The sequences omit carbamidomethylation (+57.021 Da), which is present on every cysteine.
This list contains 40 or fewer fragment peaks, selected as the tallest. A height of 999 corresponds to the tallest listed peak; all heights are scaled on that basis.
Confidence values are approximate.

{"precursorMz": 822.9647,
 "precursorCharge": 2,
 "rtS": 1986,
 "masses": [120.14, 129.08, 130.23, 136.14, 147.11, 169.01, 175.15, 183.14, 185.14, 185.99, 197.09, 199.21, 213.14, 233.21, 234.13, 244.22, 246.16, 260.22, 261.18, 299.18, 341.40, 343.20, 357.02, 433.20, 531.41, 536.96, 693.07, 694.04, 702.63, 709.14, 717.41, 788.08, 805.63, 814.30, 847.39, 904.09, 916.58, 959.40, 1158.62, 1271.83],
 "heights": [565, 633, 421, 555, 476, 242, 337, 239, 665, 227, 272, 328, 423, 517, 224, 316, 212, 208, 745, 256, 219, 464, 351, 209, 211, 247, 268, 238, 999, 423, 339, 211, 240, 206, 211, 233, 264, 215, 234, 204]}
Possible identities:
  FLILDKNEISEPVK	very likely, 90%
Modifications: none
Explained intensity: 29%
Backbone bonds with an ion: 6 of 13
Source protein: Chaperone SurA (surA, P57240)
Precursor neutral mass: 1643.915 Da
Residues whose order the peaks leave open: F1-L2, D5-E11
Labelled peaks: 129.08 -> y(1)-H2O, 147.11 -> y(1), 233.21 -> a(2), 246.16 -> y(2), 261.18 -> b(2), 343.20 -> y(3), 693.07 -> y(12)^2, 814.30 -> parent-H2O^2, 1158.62 -> y(10), 1271.83 -> y(11)

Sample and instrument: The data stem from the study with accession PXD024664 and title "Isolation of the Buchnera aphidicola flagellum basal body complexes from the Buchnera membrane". Material from Buchnera aphidicola str. APS (Acyrthosiphon pisum) was analysed. Tests a procedure to isolate flagellum basal body complexes from the membrane of the aphid endosymbiont Buchnera aphidicola. Samples were taken at five successive purification steps (lysate, pH 10, first spin, third spin, final pellet) and analysed by proteomics to follow the enrichment of flagellum-related proteins. Recorded for this sample: strain: APS (symbiont of Acyrthosiphon pisum); material: Buchnera cells isolated from pea aphids; host: Acyrthosiphon pisum line LSR1, 4th instar. Proteolysis: trypsin. Acquisition instrument: Orbitrap Fusion. Fragment masses are of low resolution, good to about 0.5 m/z.